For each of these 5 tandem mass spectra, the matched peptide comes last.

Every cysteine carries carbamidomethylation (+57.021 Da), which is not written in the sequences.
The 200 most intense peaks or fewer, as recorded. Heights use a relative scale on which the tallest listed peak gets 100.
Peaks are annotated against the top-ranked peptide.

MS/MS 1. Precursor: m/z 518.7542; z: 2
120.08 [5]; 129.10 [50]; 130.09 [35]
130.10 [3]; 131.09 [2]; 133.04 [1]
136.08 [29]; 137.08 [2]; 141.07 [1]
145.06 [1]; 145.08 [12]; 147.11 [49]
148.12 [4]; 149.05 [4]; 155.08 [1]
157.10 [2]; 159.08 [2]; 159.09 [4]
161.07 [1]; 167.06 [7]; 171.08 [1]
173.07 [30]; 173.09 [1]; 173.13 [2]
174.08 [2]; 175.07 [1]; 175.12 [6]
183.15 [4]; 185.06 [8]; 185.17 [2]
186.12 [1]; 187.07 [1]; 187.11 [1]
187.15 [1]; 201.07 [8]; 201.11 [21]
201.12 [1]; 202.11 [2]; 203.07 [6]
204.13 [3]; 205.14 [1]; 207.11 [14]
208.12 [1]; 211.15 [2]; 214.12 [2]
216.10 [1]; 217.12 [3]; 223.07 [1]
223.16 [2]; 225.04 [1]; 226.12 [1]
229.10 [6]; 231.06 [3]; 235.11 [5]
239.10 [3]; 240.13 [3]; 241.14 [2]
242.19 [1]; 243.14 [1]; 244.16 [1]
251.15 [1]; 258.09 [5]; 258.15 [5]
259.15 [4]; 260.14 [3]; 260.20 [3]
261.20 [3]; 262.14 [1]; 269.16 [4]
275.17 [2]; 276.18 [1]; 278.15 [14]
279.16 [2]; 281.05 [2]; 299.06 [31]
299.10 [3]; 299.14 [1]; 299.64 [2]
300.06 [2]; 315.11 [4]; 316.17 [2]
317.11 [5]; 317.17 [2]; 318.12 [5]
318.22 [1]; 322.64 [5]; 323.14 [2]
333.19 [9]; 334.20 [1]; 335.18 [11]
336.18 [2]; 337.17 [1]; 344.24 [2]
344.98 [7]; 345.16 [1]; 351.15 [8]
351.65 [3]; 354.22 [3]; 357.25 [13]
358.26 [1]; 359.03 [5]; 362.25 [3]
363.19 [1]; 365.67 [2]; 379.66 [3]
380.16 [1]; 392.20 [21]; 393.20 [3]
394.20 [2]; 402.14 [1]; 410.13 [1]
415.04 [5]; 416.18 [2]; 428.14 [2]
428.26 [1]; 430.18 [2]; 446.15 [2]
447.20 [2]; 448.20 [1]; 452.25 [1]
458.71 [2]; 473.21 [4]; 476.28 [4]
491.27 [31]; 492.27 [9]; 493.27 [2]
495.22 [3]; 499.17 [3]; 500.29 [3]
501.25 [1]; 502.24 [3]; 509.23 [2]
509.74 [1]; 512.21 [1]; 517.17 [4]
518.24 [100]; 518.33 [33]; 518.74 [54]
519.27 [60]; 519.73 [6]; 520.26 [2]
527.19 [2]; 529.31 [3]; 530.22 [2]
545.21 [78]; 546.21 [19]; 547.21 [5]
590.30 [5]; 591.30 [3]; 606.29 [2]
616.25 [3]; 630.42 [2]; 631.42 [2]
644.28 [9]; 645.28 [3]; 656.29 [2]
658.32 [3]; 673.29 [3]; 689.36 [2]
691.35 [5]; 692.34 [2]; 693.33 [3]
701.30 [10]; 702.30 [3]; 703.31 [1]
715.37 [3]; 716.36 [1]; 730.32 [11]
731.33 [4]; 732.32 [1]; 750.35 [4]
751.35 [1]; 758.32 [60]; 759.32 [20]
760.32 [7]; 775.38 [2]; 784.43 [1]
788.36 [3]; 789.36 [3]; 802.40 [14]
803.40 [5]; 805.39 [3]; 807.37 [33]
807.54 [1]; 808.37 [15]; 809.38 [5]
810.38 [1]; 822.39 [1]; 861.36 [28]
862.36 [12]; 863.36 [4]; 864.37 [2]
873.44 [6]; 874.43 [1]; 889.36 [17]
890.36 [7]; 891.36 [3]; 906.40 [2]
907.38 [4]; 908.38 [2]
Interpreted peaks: 129.10 = y(1)-H2O, 130.09 = y(1)-NH3, 131.09 = y(1)-NH3 isotope, 136.08 = Y immonium, 137.08 = Y immonium isotope, 147.11 = y(1), 148.12 = y(1) isotope, 207.11 = a(2), 208.12 = a(2) isotope, 235.11 = b(2), 242.19 = y(2)-H2O, 260.20 = y(2), 357.25 = y(3), 358.26 = y(3) isotope, 529.31 = y(5), 715.37 = y(7), 802.40 = y(8), 803.40 = y(8) isotope, 873.44 = y(9), 874.43 = y(9) isotope
Leading candidate: YASGEGDPIK (prob. 0.99)
Elemental formula: C45H69N11O17
Precursor error: +6.3 ppm
Share of listed intensity explained: 17%
Residues the ladder does not order: G4-E5, G6-D7

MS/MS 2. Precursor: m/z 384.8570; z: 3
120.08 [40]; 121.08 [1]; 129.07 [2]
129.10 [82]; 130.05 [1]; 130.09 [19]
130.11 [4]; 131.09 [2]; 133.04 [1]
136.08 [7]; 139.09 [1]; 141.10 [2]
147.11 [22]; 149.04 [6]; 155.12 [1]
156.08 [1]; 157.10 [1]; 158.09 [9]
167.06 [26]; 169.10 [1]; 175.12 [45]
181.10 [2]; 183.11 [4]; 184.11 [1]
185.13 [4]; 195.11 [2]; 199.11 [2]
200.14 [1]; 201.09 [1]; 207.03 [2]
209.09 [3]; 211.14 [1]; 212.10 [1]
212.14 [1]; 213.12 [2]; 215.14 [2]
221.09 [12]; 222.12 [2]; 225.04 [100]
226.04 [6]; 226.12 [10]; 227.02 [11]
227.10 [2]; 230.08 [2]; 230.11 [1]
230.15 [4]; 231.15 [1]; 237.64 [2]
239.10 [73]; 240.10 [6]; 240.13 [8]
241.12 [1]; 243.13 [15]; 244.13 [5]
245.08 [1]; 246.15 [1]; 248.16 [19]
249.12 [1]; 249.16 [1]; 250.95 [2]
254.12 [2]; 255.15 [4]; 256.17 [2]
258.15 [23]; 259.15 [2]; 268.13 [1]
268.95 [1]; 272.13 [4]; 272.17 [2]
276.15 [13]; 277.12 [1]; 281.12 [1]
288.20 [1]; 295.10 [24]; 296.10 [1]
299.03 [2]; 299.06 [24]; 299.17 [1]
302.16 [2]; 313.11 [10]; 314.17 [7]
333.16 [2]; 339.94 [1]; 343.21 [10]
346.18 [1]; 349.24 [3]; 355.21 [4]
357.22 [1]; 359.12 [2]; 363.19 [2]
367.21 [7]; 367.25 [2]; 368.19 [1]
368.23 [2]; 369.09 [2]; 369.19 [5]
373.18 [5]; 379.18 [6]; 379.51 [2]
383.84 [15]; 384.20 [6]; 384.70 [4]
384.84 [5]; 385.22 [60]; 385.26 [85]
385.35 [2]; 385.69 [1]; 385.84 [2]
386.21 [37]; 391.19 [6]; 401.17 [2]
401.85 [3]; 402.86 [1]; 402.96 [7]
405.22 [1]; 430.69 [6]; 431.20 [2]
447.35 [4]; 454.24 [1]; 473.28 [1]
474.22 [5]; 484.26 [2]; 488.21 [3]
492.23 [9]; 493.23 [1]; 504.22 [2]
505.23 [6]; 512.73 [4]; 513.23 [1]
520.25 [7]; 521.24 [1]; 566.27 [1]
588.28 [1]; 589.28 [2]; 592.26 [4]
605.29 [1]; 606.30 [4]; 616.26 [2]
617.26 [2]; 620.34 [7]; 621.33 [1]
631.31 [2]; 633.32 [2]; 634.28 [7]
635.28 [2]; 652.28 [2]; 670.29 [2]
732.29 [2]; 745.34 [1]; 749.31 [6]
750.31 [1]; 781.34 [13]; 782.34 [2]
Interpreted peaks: 120.08 = F immonium, 121.08 = F immonium isotope, 129.10 = y(1)-H2O, 130.09 = y(1)-NH3, 130.11 = y(1)-H2O isotope, 131.09 = y(1)-NH3 isotope, 147.11 = y(1), 226.12 = b(2)-H2O, 227.10 = b(2)-NH3, 244.13 = b(2), 258.15 = y(2)-H2O, 259.15 = y(2)-H2O isotope, 276.15 = y(2), 359.12 = END internal, 373.18 = b(6)-NH3++, 379.18 = prec-NH3+++, 379.51 = prec-NH3+++ isotope, 391.19 = y(3), 405.22 = KFE internal, 430.69 = b(7)-NH3++, 431.20 = b(7)-NH3++ isotope, 488.21 = y(4)-NH3, 504.22 = y(8)-NH3++, 505.23 = y(4), 512.73 = y(8)++, 513.23 = y(8)++ isotope, 616.26 = y(5)-H2O, 631.31 = b(5)-NH3, 634.28 = y(5), 635.28 = y(5) isotope, 745.34 = b(6)-NH3, 781.34 = y(6), 782.34 = y(6) isotope
Leading candidate: KDKFENDEK (prob. 0.99)
Elemental formula: C49H77N13O19
Precursor error: +2.9 ppm
Share of listed intensity explained: 26%
Residues the ladder does not order: none

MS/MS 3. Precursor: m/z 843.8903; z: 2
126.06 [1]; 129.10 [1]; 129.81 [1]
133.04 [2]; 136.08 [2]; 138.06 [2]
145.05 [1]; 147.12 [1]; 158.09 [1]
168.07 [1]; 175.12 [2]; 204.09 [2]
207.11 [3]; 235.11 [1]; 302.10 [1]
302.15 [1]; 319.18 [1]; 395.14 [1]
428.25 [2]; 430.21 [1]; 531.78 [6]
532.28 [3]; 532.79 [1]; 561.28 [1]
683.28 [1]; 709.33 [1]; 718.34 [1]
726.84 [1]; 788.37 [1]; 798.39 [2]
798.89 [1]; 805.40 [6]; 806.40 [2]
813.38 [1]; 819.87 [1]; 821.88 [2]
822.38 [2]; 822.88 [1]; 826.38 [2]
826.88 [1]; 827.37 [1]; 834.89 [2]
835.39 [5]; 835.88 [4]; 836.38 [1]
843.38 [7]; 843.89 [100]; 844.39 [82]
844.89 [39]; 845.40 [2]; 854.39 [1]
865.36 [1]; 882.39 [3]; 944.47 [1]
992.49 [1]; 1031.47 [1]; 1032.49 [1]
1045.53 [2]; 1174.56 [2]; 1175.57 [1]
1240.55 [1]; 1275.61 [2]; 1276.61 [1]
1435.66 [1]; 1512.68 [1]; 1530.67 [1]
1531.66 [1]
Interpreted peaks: 133.04 = C(cam) immonium, 136.08 = Y immonium, 158.09 = y(1)-NH3, 175.12 = y(1), 207.11 = a(2), 235.11 = b(2), 302.15 = y(3)-NH3, 319.18 = y(3), 395.14 = b(3), 430.21 = y(4)-NH3, 531.78 = y(9)++, 532.28 = y(9)++ isotope, 532.79 = y(9)++ 2nd isotope, 561.28 = y(5), 718.34 = y(12)-NH3++, 726.84 = y(12)++, 788.37 = y(7)-NH3, 805.40 = y(7), 806.40 = y(7) isotope, 834.89 = prec-H2O++, 835.39 = prec-NH3++, 843.89 = prec++, 844.39 = prec++ isotope, 844.89 = prec++ 2nd isotope, 854.39 = a(7), 865.36 = b(7)-NH3, 882.39 = b(7), 944.47 = y(8)-NH3, 1045.53 = y(9)-NH3, 1174.56 = y(10)-NH3, 1175.57 = y(10)-NH3 isotope, 1240.55 = b(10), 1275.61 = y(11)-NH3, 1276.61 = y(11)-NH3 isotope, 1435.66 = y(12)-NH3, 1512.68 = b(13)
Leading candidate: AYCTETRPFNQGSR (prob. 0.99)
Elemental formula: C70H107N23O24S
Precursor error: +4.8 ppm
Share of listed intensity explained: 88%
Residues the ladder does not order: A1-Y2, T4-E5, T6-R7, P8-F9, G12-S13

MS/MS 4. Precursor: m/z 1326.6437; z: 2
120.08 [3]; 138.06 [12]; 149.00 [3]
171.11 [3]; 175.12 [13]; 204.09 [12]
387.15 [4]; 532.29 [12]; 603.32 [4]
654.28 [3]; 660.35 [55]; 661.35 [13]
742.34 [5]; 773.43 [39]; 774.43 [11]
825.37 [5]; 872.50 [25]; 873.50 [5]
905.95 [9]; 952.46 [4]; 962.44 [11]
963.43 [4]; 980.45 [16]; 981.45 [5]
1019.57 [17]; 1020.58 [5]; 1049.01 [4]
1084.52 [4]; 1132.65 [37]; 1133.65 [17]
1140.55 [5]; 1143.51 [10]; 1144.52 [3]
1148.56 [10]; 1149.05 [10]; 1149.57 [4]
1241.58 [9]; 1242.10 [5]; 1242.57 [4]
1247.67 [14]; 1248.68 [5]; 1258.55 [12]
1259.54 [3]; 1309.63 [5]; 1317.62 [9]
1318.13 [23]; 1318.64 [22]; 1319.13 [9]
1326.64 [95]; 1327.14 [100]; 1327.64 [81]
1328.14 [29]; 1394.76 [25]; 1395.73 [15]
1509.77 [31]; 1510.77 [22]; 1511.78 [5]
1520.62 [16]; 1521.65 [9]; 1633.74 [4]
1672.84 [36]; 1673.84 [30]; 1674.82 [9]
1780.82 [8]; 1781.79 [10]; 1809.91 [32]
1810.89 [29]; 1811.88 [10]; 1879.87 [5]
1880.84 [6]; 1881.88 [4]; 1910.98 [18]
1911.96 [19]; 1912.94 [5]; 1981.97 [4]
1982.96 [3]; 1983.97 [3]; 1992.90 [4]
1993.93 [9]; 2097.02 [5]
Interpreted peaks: 120.08 = F immonium, 171.11 = b(2), 175.12 = y(1), 387.15 = AADE internal, 532.29 = y(6), 603.32 = y(7), 654.28 = b(7)-NH3, 660.35 = y(8), 661.35 = y(8) isotope, 742.34 = b(8), 773.43 = y(9), 774.43 = y(9) isotope, 825.37 = b(9)-H2O, 872.50 = y(10), 873.50 = y(10) isotope, 952.46 = a(10), 962.44 = b(10)-H2O, 980.45 = b(10), 981.45 = b(10) isotope, 1019.57 = y(11), 1020.58 = y(11) isotope, 1132.65 = y(12), 1133.65 = y(12) isotope, 1143.51 = b(11), 1144.52 = b(11) isotope, 1148.56 = y(22)++, 1241.58 = y(24)++, 1247.67 = y(13), 1248.68 = y(13) isotope, 1258.55 = b(12), 1259.54 = b(12) isotope, 1317.62 = prec-H2O++, 1318.13 = prec-NH3++, 1318.64 = prec-NH3++ isotope, 1319.13 = prec-NH3++ 2nd isotope, 1326.64 = prec++, 1327.14 = prec++ isotope, 1327.64 = prec++ 2nd isotope, 1328.14 = prec++ 3rd isotope, 1394.76 = y(14), 1509.77 = y(15), 1510.77 = y(15) isotope, 1511.78 = y(15) 2nd isotope, 1520.62 = b(14), 1633.74 = b(15), 1672.84 = y(16), 1673.84 = y(16) isotope, 1809.91 = y(17), 1879.87 = b(17), 1910.98 = y(18), 1981.97 = y(19), 1982.96 = y(19) isotope, 1983.97 = y(19) 2nd isotope
Leading candidate: VAADEANATHYDFDLFVIGAGSGGVR (prob. 0.99)
Elemental formula: C117H174N32O39
Precursor error: +4.2 ppm
Share of listed intensity explained: 82%
Residues the ladder does not order: V1-A2, A3-D4, E5-N7, G21-V25

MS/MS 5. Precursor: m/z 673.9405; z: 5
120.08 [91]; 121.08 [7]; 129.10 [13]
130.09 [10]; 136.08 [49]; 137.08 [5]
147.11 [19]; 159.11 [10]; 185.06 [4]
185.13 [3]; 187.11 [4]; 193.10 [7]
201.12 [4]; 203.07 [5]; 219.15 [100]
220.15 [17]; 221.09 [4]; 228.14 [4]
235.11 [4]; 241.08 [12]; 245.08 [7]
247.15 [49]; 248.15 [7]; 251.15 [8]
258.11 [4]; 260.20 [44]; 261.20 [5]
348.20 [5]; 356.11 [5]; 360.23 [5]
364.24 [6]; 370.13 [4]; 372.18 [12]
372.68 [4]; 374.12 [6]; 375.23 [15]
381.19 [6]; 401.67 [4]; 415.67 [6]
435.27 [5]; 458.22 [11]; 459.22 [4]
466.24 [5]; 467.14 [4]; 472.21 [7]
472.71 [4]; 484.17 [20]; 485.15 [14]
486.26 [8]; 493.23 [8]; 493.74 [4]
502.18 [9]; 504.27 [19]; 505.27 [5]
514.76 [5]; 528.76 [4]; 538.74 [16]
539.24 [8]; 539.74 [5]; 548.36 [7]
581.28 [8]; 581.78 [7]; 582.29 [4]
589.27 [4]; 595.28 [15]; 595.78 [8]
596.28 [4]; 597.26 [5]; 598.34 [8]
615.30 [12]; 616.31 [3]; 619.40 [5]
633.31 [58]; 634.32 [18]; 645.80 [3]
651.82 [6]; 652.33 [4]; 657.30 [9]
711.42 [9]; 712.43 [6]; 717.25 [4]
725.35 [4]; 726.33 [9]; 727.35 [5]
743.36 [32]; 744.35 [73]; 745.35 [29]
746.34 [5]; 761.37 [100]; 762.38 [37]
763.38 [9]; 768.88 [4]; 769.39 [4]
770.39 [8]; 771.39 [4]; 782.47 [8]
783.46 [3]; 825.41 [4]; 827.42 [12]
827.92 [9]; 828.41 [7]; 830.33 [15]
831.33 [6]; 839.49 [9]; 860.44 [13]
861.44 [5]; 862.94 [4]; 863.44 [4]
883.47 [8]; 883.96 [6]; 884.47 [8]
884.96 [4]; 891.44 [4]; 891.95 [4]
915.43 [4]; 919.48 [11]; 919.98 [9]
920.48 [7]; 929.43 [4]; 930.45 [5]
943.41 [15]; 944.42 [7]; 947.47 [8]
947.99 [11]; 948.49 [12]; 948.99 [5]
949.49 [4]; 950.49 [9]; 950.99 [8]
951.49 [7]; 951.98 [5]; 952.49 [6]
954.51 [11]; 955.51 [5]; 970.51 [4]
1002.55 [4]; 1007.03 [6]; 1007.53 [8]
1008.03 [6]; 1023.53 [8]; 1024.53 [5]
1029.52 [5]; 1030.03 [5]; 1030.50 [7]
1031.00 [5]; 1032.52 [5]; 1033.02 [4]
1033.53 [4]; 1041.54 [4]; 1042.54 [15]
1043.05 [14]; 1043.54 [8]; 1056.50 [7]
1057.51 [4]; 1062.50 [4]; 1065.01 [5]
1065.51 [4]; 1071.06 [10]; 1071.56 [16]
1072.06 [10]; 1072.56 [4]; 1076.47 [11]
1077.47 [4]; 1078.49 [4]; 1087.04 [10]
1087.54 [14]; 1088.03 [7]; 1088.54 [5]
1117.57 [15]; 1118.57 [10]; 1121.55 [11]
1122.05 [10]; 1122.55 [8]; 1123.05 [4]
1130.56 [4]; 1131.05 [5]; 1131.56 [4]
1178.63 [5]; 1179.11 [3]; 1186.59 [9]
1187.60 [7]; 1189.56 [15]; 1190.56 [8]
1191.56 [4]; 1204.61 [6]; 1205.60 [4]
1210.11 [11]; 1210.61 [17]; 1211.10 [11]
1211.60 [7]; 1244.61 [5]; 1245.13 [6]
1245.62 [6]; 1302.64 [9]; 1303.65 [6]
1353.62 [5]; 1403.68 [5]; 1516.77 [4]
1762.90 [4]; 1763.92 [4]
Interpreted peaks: 120.08 = F immonium, 121.08 = F immonium isotope, 129.10 = y(1)-H2O, 130.09 = y(1)-NH3, 136.08 = Y immonium, 137.08 = Y immonium isotope, 147.11 = y(1), 159.11 = SV-CO internal, 185.06 = DS-H2O internal, 185.13 = AL internal, 187.11 = SV internal, 193.10 = GY-CO internal, 201.12 = LS internal, 203.07 = DS internal, 219.15 = a(2), 220.15 = a(2) isotope, 221.09 = GY internal, 228.14 = VQ internal, 235.11 = YA internal, 245.08 = ED internal, 247.15 = b(2), 248.15 = b(2) isotope, 251.15 = LH internal, 258.11 = QE internal, 260.20 = y(2), 261.20 = y(2) isotope, 348.20 = LYA internal, 356.11 = EED-H2O internal, 360.23 = b(3), 364.24 = LLH internal, 372.18 = y(6)-H2O++, 372.68 = y(6)-H2O++ isotope, 374.12 = EED internal, 375.23 = y(3), 381.19 = y(6)++, 435.27 = ALLH internal, 486.26 = y(4)-H2O, 502.18 = QEED internal, 504.27 = y(4), 505.27 = y(4) isotope, 538.74 = b(10)++, 539.24 = b(10)++ isotope, 539.74 = b(10)++ 2nd isotope, 595.28 = b(11)++, 595.78 = b(11)++ isotope, 596.28 = b(11)++ 2nd isotope, 615.30 = y(5)-H2O, 616.31 = y(5)-H2O isotope, 633.31 = y(5), 634.32 = y(5) isotope, 651.82 = b(12)++, 652.33 = b(12)++ isotope, 725.35 = y(13)-NH3++, 743.36 = y(6)-H2O, 744.35 = y(6)-NH3, 745.35 = y(6)-NH3 isotope, 761.37 = y(6), 762.38 = y(6) isotope, 763.38 = y(6) 2nd isotope, 768.88 = b(14)++, 825.41 = b(15)++, 860.44 = y(7), 861.44 = y(7) isotope, 929.43 = b(9), 930.45 = y(8)-NH3, 947.47 = y(8), 950.49 = b(17)++, 950.99 = b(17)++ isotope, 951.49 = b(17)++ 2nd isotope, 951.98 = b(17)++ 3rd isotope, 1007.03 = b(18)++, 1007.53 = b(18)++ isotope, 1008.03 = b(18)++ 2nd isotope, 1023.53 = y(18)-H2O++, 1032.52 = y(18)++, 1033.02 = y(18)++ isotope, 1033.53 = y(18)++ 2nd isotope, 1042.54 = b(19)++, 1043.05 = b(19)++ isotope, 1043.54 = b(19)++ 2nd isotope, 1062.50 = y(9), 1071.06 = b(20)++, 1071.56 = b(20)++ isotope, 1072.06 = b(20)++ 2nd isotope, 1072.56 = b(20)++ 3rd isotope, 1076.47 = b(10), 1077.47 = b(10) isotope, 1189.56 = b(11), 1190.56 = b(11) isotope, 1191.56 = b(11) 2nd isotope, 1210.11 = b(22)++, 1210.61 = b(22)++ isotope, 1211.10 = b(22)++ 2nd isotope, 1211.60 = b(22)++ 3rd isotope, 1244.61 = b(23)-H2O++, 1302.64 = b(12), 1303.65 = b(12) isotope, 1353.62 = y(12), 1762.90 = b(16)
Leading candidate: FVLSAGHGCM[+15.9949]LLYALLHLAGYDSVQEEDLK (prob. 0.99)
Elemental formula: C151H233N37O46S2
Precursor error: +5.6 ppm
Share of listed intensity explained: 67%
Residues the ladder does not order: F1-V2, S4-C9, Y13-A14

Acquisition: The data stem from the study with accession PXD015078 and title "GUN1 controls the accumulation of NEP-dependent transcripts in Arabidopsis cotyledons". Sample source (organism): Arabidopsis thaliana. Proteolysis: trypsin. The peptides were measured on Q Exactive.